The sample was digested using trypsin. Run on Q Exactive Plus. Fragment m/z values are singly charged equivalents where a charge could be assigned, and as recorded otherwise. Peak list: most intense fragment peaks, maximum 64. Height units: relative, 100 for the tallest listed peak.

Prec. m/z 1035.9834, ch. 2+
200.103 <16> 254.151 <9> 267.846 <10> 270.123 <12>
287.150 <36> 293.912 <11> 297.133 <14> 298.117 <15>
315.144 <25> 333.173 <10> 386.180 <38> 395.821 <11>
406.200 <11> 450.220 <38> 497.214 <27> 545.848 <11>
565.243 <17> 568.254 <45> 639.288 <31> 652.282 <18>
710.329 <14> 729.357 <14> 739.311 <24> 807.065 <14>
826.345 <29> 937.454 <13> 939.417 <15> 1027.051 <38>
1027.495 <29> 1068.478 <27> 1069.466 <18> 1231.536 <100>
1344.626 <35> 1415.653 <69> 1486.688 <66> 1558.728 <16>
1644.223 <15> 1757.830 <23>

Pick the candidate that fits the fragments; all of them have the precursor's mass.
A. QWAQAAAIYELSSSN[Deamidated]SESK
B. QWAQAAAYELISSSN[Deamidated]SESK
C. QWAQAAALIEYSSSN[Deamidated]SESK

A fits best.

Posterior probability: 0.99
Peaks accounted for: 1231.536 y11+ | 1415.653 y13+ | 1486.688 y14+ | 568.254 b5-NH3+ | 450.220 y4+ | 386.180 b3+ | 287.150 a2+ | 1344.626 y12+ | 639.288 b6-NH3+ | 826.345 y8+ | 497.214 b4-NH3+ | 1068.478 y10+ | 315.144 b2+ | 739.311 y7+ | 652.282 y6+ | 565.243 y5+ | 200.103 int(AQ) | 939.417 y9+ | 298.117 b2-NH3+ | 297.133 b2-H2O+ | 710.329 b7-NH3+ | 406.200 int(IYE)